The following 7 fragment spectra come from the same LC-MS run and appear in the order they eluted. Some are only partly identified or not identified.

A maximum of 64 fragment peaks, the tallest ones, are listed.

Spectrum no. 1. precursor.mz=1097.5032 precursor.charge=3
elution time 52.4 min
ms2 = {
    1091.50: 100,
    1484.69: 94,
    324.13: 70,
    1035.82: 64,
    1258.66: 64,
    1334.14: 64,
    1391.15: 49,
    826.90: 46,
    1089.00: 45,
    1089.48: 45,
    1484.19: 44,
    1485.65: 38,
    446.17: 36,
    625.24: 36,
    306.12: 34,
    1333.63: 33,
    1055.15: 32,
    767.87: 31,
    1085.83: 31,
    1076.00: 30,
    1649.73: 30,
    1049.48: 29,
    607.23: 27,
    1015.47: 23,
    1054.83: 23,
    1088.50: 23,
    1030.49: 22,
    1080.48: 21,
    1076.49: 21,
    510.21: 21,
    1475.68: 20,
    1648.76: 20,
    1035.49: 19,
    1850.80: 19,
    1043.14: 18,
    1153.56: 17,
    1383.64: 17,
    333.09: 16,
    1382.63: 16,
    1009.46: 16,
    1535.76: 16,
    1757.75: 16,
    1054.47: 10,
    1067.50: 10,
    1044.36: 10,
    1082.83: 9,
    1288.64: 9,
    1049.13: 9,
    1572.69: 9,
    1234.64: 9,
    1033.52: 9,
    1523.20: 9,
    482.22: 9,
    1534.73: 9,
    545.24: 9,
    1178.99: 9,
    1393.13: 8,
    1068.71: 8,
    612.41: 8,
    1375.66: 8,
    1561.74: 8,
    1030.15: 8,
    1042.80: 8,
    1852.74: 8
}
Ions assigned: 1534.73 is y13; 767.87 is y13 2+; 1153.56 is y19 2+; 1333.63 is y22 2+; 1391.15 is y23 2+; 1484.19 is y24 2+; 1035.49 is y25 3+; 324.13 is b3; 510.21 is b4; 625.24 is b5; 1572.69 is b26 2+; 1382.63 is y23-NH3 2+; 1475.68 is y24-NH3 2+; 306.12 is b3-H2O; 607.23 is b5-H2O; 1091.50 is precursor-H2O 3+; 1035.82 is y25 3+ iso1; 1334.14 is y22 2+ iso1; 1484.69 is y24 2+ iso1
Assignment: EGHWDC(cam)SIC(cam)LVRNEPTVSRC(cam)IAC(cam)QNTK
Probability: 0.60

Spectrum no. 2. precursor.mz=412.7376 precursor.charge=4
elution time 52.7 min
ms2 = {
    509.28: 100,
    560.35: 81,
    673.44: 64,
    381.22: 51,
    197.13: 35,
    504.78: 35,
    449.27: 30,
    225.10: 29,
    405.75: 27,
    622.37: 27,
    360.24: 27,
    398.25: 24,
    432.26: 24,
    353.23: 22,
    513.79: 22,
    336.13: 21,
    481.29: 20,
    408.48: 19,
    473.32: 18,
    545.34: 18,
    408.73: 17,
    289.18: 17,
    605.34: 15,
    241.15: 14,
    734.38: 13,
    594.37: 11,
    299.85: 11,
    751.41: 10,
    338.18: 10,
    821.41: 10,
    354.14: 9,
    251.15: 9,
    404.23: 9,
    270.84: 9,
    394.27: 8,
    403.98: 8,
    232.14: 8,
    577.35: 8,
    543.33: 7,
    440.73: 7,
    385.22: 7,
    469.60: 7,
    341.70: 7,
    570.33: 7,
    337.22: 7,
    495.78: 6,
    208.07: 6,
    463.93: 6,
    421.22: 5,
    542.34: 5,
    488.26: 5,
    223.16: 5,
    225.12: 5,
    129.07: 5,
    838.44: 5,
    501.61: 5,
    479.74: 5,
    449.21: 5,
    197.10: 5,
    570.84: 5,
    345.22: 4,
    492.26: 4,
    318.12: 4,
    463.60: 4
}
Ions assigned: 360.24 is y3; 473.32 is y4; 560.35 is y5; 673.44 is y6; 337.22 is y6 2+; 405.75 is y7 2+; 270.84 is y7 3+; 449.27 is y8 2+; 299.85 is y8 3+; 513.79 is y9 2+; 570.33 is y10 2+; 225.12 is b2; 381.22 is b3; 509.28 is b4; 622.37 is b5; 751.41 is b6; 838.44 is b7; 488.26 is b8 2+; 542.34 is y5-H2O; 543.33 is y5-NH3; 504.78 is y9-H2O 2+; 492.26 is b4-NH3; 605.34 is b5-NH3; 734.38 is b6-NH3; 821.41 is b7-NH3; 479.74 is b8-NH3 2+; 197.13 is a2; 353.23 is a3; 481.29 is a4; 594.37 is a5; 408.48 is precursor-NH3 4+; 197.10 is int SH-CO; 223.16 is int HL-CO; 225.10 is int SH; 251.15 is int HL; 336.13 is int ESH-H2O; 338.18 is int SHL; 354.14 is int ESH; 398.25 is int IRQ; 408.73 is precursor-NH3 4+ iso1
Assignment: (pyro)-QIRQLESHLSLGRK
Probability: 0.99
Mods: cyclisation to pyroglutamate on the N-terminus | Intensity explained: 81% | Bond coverage: 10 of 13 | Order taken from the database: Q1-I2, G12-K14

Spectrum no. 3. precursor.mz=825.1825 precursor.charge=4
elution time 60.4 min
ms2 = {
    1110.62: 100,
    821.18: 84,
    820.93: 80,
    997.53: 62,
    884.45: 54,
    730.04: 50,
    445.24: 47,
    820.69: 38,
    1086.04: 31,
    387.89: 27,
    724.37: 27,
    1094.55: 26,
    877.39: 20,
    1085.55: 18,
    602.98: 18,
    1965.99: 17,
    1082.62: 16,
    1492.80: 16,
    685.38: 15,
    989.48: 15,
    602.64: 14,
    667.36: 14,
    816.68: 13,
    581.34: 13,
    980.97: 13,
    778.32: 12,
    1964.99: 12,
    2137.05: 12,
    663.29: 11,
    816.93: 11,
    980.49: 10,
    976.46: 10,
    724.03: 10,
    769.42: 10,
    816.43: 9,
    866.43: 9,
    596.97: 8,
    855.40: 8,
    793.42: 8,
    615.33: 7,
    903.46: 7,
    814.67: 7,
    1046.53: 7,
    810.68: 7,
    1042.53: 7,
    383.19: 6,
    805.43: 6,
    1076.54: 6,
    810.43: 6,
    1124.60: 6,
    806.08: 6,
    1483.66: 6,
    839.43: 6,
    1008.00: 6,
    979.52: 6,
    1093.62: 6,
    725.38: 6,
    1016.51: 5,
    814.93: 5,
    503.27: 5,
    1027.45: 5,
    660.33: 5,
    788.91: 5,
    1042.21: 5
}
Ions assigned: 581.34 is y10 2+; 387.89 is y10 3+; 667.36 is y12 2+; 445.24 is y12 3+; 788.91 is y14 2+; 839.43 is y15 2+; 903.46 is y16 2+; 602.64 is y16 3+; 989.48 is y18 2+; 1094.55 is y20 2+; 730.04 is y20 3+; 805.43 is y22 3+; 769.42 is b7; 884.45 is b8; 997.53 is b9; 1110.62 is b10; 1492.80 is b14; 1964.99 is b18; 2137.05 is b20; 980.97 is y18-NH3 2+; 1085.55 is y20-H2O 2+; 1086.04 is y20-NH3 2+; 866.43 is b8-H2O; 979.52 is b9-H2O; 1082.62 is a10; 820.69 is precursor-H2O 4+; 820.93 is precursor-NH3 4+; 383.19 is int PLGD; 602.98 is y16 3+ iso1; 821.18 is precursor-NH3 4+ iso1; 1965.99 is b18 iso1
Assignment: EVVVRADDLLPLGDQTQDGDFGSRLRGRGR
Probability: 0.90
Mods: none | Intensity explained: 74% | Bond coverage: 10 of 29 | Order taken from the database: E1-D7, P11-L12, G13-D14, Q17-D18, G19-D20, F21-R30

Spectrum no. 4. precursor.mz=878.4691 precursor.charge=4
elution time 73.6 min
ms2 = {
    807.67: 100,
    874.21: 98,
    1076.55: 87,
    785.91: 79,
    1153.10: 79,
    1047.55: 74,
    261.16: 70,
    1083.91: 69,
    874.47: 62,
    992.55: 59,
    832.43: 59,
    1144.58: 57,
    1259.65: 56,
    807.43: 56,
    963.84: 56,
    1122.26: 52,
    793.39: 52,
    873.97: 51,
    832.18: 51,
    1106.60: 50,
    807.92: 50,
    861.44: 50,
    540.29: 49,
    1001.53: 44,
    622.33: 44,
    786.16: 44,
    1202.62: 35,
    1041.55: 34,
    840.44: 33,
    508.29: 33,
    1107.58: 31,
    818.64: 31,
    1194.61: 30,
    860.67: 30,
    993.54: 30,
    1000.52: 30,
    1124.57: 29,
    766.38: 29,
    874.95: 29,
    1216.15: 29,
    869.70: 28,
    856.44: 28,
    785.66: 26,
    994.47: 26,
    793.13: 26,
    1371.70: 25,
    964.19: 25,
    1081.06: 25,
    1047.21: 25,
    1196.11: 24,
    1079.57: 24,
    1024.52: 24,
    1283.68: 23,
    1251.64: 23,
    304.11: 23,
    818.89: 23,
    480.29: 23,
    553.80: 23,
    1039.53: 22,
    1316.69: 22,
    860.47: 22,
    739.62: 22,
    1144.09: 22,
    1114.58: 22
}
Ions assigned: 261.16 is y2; 1079.57 is y9; 540.29 is y9 2+; 1194.61 is y10; 1024.52 is y17 2+; 1081.06 is y18 2+; 1124.57 is y19 2+; 1153.10 is y20 2+; 1202.62 is y21 2+; 1001.53 is y27 3+; 1047.21 is y28 3+; 832.18 is y30 4+; 508.29 is b5; 622.33 is b6; 766.38 is b8; 992.55 is b10; 1106.60 is b11; 553.80 is b11 2+; 1216.15 is b23 2+; 1259.65 is b24 2+; 1083.91 is b30 3+; 1144.09 is y20-H2O 2+; 1144.58 is y20-NH3 2+; 861.44 is b9-H2O; 480.29 is a5; 873.97 is precursor-NH3 4+; 832.43 is y30 4+ iso1; 874.21 is precursor-NH3 4+ iso1; 874.47 is precursor-NH3 4+ iso2
Assignment: ALVSHNGSLINVGSLLQRAEQQDSGRLYLENK via the M+1 peak
Probability: 0.90
Mods: none | Intensity explained: 50% | Bond coverage: 15 of 31 | Order taken from the database: A1-L2, V3-S4, G7-S8, L16-Q22, G25-E30, N31-K32

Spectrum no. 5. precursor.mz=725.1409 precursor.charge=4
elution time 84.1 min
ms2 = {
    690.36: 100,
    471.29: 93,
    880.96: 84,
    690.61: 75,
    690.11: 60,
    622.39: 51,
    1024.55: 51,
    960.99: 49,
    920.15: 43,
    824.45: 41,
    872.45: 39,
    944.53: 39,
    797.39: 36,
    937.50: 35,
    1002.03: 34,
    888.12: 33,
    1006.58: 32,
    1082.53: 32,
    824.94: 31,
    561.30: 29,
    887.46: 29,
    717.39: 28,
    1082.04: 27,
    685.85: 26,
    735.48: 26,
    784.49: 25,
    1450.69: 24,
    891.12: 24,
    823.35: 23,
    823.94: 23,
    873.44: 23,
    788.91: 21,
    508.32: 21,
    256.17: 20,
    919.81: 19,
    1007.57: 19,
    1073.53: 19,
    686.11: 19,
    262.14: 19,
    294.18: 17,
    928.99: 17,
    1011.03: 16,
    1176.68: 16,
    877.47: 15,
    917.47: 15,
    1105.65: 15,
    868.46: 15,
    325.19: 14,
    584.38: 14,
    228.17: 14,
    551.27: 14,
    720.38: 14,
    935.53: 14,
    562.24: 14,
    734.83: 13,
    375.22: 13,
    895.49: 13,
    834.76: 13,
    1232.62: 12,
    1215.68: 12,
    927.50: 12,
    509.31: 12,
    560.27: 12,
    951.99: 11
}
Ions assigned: 262.14 is y2; 375.22 is y3; 561.30 is y4; 717.39 is y6; 823.94 is y14 2+; 880.96 is y15 2+; 937.50 is y16 2+; 1002.03 is y17 2+; 1082.04 is y18 2+; 228.17 is b2; 509.31 is b5; 622.39 is b6; 735.48 is b7; 895.49 is b8; 1024.55 is b9; 1073.53 is y9-H2O; 872.45 is y15-NH3 2+; 928.99 is y16-NH3 2+; 294.18 is int VPP
Assignment: KVPPSLLC(cam)EINTNARLTC(cam)LGVWLDK
Probability: 0.99
Mods: carbamidomethylation on C8 and carbamidomethylation on C18 | Intensity explained: 31% | Bond coverage: 12 of 24 | Order taken from the database: K1-V2, P3-S5, T12-L19, G20-V21, D24-K25

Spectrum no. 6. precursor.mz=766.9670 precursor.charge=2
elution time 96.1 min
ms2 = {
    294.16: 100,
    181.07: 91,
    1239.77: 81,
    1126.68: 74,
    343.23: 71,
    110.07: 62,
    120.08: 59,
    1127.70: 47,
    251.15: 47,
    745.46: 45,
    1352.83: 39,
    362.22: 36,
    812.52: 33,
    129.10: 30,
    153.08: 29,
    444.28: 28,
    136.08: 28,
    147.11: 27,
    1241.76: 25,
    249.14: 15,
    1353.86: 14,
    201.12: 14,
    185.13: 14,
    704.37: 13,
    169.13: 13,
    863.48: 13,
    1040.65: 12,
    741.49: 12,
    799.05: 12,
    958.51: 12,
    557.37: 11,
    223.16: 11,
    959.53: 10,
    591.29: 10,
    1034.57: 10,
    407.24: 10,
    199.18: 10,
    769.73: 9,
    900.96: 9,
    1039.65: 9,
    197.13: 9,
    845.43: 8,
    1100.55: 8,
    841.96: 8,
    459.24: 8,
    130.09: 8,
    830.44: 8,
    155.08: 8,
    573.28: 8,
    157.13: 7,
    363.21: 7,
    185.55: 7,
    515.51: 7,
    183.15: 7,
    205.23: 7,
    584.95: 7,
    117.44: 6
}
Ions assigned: 147.11 is y1; 343.23 is y3; 444.28 is y4; 557.37 is y5; 741.49 is y7; 812.52 is y8; 1039.65 is y10; 1126.68 is y11; 1239.77 is y12; 181.07 is b1; 294.16 is b2; 407.24 is b3; 863.48 is b8; 129.10 is y1-H2O; 130.09 is y1-NH3; 591.29 is b5-NH3; 704.37 is b6-NH3; 959.53 is b9-NH3; 153.08 is a1; 157.13 is int LA-CO; 169.13 is int PV-CO; 185.13 is int LA; 197.13 is int PV; 201.12 is int LS; 110.07 is imm H
Assignment: (carb)-HLLSNLAAILTPVK
Probability: 0.90
Mods: carbamylation on the N-terminus | Intensity explained: 59% | Bond coverage: 11 of 13 | Order taken from the database: N5-L6, P12-V13

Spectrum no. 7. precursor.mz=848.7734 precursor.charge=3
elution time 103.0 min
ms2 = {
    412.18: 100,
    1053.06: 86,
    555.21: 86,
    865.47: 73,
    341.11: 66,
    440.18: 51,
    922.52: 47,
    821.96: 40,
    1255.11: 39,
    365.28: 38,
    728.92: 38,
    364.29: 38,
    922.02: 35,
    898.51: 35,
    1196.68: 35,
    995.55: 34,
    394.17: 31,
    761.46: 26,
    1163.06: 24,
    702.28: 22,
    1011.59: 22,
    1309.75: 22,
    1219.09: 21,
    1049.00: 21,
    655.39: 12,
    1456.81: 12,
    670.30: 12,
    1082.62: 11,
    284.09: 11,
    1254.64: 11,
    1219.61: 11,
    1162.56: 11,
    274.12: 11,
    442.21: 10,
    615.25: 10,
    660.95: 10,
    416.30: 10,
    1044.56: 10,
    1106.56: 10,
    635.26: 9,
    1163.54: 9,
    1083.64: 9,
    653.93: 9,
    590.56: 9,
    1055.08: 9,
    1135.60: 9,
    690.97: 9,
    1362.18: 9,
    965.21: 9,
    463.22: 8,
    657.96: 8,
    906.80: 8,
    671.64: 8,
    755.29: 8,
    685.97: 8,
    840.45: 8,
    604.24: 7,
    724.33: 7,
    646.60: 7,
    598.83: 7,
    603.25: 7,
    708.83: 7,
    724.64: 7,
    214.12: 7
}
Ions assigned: 761.46 is y8; 898.51 is y9; 1011.59 is y10; 1082.62 is y11; 1196.68 is y12; 598.83 is y12 2+; 1309.75 is y13; 655.39 is y13 2+; 1456.81 is y14; 728.92 is y14 2+; 821.96 is y15 2+; 865.47 is y16 2+; 922.02 is y17 2+; 995.55 is y18 2+; 1053.06 is y19 2+; 284.09 is b3; 341.11 is b4; 440.18 is b5; 555.21 is b6; 702.28 is b7; 1044.56 is y19-NH3 2+; 412.18 is a5; 274.12 is int SW; 463.22 is int DFLS; 922.52 is y17 2+ iso1
Assignment: (pyro)-QGDGVDFLSWFLNALHSALGGTKK
Probability: 0.90
Mods: cyclisation to pyroglutamate on the N-terminus | Intensity explained: 65% | Bond coverage: 14 of 23 | Order taken from the database: Q1-D3, S17-K24

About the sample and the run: The sample was prepared from Homo sapiens. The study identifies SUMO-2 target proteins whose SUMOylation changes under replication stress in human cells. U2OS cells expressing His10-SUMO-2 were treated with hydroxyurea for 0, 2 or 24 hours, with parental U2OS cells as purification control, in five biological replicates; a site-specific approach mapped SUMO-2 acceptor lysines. Conditions of this sample: strain: U2OS; treatment: hydroxyurea; time: 24 h; extract: His10-SUMO-2 conjugate purification (denaturing). Cleavage enzyme: trypsin. The experiment used HCD for fragmentation.